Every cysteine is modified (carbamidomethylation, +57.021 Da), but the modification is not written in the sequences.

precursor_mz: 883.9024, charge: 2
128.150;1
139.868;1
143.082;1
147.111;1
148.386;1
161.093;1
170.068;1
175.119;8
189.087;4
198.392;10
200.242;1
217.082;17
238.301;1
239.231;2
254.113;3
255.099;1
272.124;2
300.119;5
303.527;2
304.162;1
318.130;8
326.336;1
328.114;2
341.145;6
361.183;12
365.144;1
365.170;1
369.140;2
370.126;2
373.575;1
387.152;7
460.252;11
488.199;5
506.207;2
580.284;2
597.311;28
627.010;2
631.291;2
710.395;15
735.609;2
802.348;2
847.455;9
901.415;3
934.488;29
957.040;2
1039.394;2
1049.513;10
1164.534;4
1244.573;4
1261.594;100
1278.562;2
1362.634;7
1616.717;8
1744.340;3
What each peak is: {"y_1": 175.119, "y_2": 304.162, "y_3": 361.183, "y_4": 460.252, "y_5": 597.311, "y_6": 710.395, "y_7": 847.455, "y_8": 934.488, "y_9": 1049.513, "y_10": 1164.534, "y_11": 1261.594, "y_12": 1362.634, "b_2": 217.082, "b_3": 318.130, "b_5": 506.207, "y_5-NH3": 580.284, "y_11-NH3": 1244.573, "b_3-H2O": 300.119, "b_4-H2O": 387.152, "b_5-H2O": 488.199, "b_10-H2O": 1039.394, "a_2": 189.087, "internal-PDD": 328.114}
Best match: TDTSTPDDSHLHVGER
Match probability: 99%
Modified residues: none; Elemental formula: C71H111N23O30; Precursor mass error: +2.0 ppm; Cleavages seen: 14 of 15; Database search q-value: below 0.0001; Protein's organism: Schistosoma mansoni; Measured neutral mass: 1765.790 Da

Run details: The analysed material came from Schistosoma mansoni. Recorded for this sample: material: esophageal fragment; time: adult, 45 days after mouse infection. Digestion enzyme: trypsin.